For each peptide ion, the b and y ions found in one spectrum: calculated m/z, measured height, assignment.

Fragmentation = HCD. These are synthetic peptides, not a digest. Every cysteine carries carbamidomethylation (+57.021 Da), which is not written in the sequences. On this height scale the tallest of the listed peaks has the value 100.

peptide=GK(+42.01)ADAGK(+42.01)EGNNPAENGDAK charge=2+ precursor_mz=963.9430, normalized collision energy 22
[218.150,35] y2; [228.134,13] b2; [299.171,21] b3; [390.198,41] y4; [414.198,21] b4; [485.235,43] b5; [504.241,46] y5; [633.284,14] y6; [712.362,43] b7; [801.374,100] y8
[841.405,49] b8; [850.380,41] y17²⁺; [915.417,14] y9; [1086.481,63] y11; [1126.512,74] b11; [1215.524,78] y12; [1423.645,20] b14; [1442.651,37] y14; [1513.688,19] y15

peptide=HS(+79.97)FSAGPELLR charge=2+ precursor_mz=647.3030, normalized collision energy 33
[175.119,64] y1; [288.203,11] y2; [305.065,40] b2; [401.287,30] y3; [627.382,17] y5; [684.404,51] y6; [755.441,36] y7; [842.473,85] y8; [989.541,100] y9; [1156.540,19] y10

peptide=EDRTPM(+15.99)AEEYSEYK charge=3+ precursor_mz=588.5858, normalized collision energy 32
[147.113,23] y1; [300.143,31] b5²⁺; [310.176,78] y2; [345.161,5] y5²⁺; [373.661,27] b6²⁺; [401.178,8] b3; [409.179,12] b7²⁺; [409.682,5] y6²⁺; [439.219,15] y3; [473.700,7] b8²⁺
[502.226,26] b4; [526.251,57] y4; [538.222,3] b9²⁺; [599.278,2] b5; [631.766,10] y10²⁺; [689.314,74] y5; [746.314,23] b6; [760.340,7] y12²⁺; [817.351,22] b7; [817.854,7] y13²⁺
[818.357,100] y6; [946.393,9] b8; [947.399,40] y7; [1018.436,42] y8; [1075.436,8] b9; [1165.472,3] y9

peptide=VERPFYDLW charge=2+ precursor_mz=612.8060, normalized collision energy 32
[205.097,35] y1; [229.118,3] b2; [318.181,8] y2; [385.219,6] b3; [454.219,4] b7²⁺; [629.341,6] b5; [792.404,4] b6; [907.431,100] b7; [996.494,3] y7; [1020.515,31] b8

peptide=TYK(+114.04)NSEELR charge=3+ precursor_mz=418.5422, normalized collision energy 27
[175.119,33] y1; [265.118,17] b2; [288.203,52] y2; [317.164,6] y5²⁺; [417.246,100] y3; [495.254,30] y7²⁺; [507.256,11] b3; [546.288,47] y4; [576.786,16] y8²⁺; [633.320,47] y5
[708.331,5] b5; [747.363,37] y6

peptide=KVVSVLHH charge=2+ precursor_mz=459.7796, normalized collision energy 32
[156.077,100] y1; [228.171,16] b2; [293.136,36] y2; [327.239,4] b3; [406.220,14] y3; [505.288,7] y4; [513.340,4] b5; [592.320,36] y5; [626.424,9] b6; [691.389,85] y6
[763.482,13] b7; [790.457,35] y7

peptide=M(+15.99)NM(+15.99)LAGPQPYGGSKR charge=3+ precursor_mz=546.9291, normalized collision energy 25
[175.119,4] y1; [262.086,7] b2; [382.706,55] y7²⁺; [409.121,11] b3; [447.267,4] y4; [495.262,7] y9²⁺; [504.289,20] y5; [522.205,12] b4; [523.773,32] y10²⁺; [559.291,34] y11²⁺
[593.242,25] b5; [615.833,20] y12²⁺; [650.264,36] b6; [667.352,12] y6; [689.351,18] y13²⁺; [746.372,5] y14²⁺; [747.316,4] b7; [764.405,100] y7; [875.375,20] b8; [892.464,4] y8

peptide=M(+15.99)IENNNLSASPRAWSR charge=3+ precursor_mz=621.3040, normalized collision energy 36
[175.119,18] y1; [261.127,18] b2; [262.151,2] y2; [386.714,6] y6²⁺; [390.169,11] b3; [430.230,10] y7²⁺; [448.230,3] y3; [465.749,10] y8²⁺; [509.265,34] y9²⁺; [519.267,3] y4
[565.807,20] y10²⁺; [622.828,20] y11²⁺; [679.850,27] y12²⁺; [736.871,62] y13²⁺; [772.421,2] y6; [801.393,100] y14²⁺; [857.935,13] y15²⁺

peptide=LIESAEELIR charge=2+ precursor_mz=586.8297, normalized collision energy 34
[175.119,10] y1; [227.175,21] b2; [288.203,4] y2; [356.218,3] b3; [401.287,7] y3; [530.330,11] y4; [659.372,12] y5; [730.409,11] y6; [817.441,42] y7; [946.484,100] y8
[1059.568,8] y9

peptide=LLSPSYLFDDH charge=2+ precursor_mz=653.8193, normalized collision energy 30
[156.077,16] y1; [227.175,100] b2; [271.104,27] y2; [314.207,37] b3; [386.131,20] y3; [497.219,95] y8²⁺; [533.199,50] y4; [540.735,44] y9²⁺; [646.283,46] y5; [809.346,31] y6
[896.378,49] y7; [993.431,87] y8; [1080.463,90] y9; [1193.547,9] y10

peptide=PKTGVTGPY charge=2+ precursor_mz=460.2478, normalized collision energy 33
[182.081,8] y1; [226.155,22] b2; [279.134,100] y2; [321.184,4] b7²⁺; [327.203,6] b3; [336.155,25] y3; [369.711,5] b8²⁺; [384.224,7] b4; [437.203,6] y4; [483.293,10] b5
[584.340,6] b6; [641.362,40] b7; [694.341,2] y7; [822.436,9] y8

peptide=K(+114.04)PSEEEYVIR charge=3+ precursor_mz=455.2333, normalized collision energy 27
[175.119,22] y1; [194.139,5] y3²⁺; [275.671,13] y4²⁺; [278.640,2] b4²⁺; [288.203,60] y2; [340.198,15] b2; [343.161,4] b5²⁺; [387.271,89] y3; [407.682,4] b6²⁺; [427.230,7] b3
[489.214,1] b7²⁺; [550.335,100] y4; [556.273,33] b4; [561.277,2] y9²⁺; [679.377,25] y5; [685.315,44] b5; [808.420,5] y6; [814.358,37] b6; [977.421,8] b7